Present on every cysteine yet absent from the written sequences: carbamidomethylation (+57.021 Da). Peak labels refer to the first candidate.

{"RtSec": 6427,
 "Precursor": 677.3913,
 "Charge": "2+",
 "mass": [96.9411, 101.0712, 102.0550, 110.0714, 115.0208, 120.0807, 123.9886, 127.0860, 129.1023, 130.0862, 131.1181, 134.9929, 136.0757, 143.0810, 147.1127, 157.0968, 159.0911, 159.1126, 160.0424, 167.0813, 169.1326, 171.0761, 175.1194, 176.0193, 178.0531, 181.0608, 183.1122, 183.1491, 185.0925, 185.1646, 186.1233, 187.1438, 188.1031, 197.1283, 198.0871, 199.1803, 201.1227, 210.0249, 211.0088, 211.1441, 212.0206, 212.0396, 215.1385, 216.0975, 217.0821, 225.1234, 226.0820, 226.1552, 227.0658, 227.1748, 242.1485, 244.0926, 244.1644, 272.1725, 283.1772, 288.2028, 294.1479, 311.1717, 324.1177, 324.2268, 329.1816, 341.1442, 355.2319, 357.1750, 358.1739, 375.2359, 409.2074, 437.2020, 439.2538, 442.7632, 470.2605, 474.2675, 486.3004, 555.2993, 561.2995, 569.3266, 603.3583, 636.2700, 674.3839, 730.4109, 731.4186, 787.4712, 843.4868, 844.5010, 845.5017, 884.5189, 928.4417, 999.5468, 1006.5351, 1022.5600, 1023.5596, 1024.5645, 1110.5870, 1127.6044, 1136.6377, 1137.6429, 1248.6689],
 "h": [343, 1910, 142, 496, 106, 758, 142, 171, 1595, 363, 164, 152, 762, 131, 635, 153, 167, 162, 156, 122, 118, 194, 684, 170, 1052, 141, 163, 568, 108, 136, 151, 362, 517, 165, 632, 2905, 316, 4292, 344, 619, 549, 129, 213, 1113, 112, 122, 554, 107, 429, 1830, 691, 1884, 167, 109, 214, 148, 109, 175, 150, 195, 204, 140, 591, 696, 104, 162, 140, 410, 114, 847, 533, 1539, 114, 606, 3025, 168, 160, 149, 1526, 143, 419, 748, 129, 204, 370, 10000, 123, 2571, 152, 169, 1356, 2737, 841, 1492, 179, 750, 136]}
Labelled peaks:
175.1194,y1
474.2675,y4
561.2995,y5
674.3839,y6
787.4712,y7
884.5189,y8
442.7632,y8(2+)
999.5468,y9
1127.6044,y10
227.1748,b2
355.2319,b3
470.2605,b4
329.1816,y6-17(2+)
1110.5870,y10-17
555.2993,y10-18(2+)
199.1803,a2
157.0968,int. SP-28
167.0813,int. SP-18
183.1122,int. LS-18
183.1491,int. PL-28
185.0925,int. SP
201.1227,int. LS
211.1441,int. PL
216.0975,int. QD-28
242.1485,int. LQ
244.0926,int. QD
324.2268,int. PLL
341.1442,int. QDP
357.1750,int. LQD
439.2538,int. DPLL
101.0712,immonium Q
First choice: LLQDPLLSPTTR (0.99)
Chemical formula: C60H104N16O19
Calculated monoisotopic mass: 1352.7664 Da
Bond coverage: 8 of 11
Order taken from the database: P9-T11

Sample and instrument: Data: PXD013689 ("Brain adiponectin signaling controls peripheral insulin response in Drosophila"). Sample source (organism): Drosophila melanogaster. Recorded for this sample: material: whole larvae lysate; extract: anti-Myc immunoprecipitation. Proteins were cut into peptides with trypsin. Mass spectrometer: Q Exactive.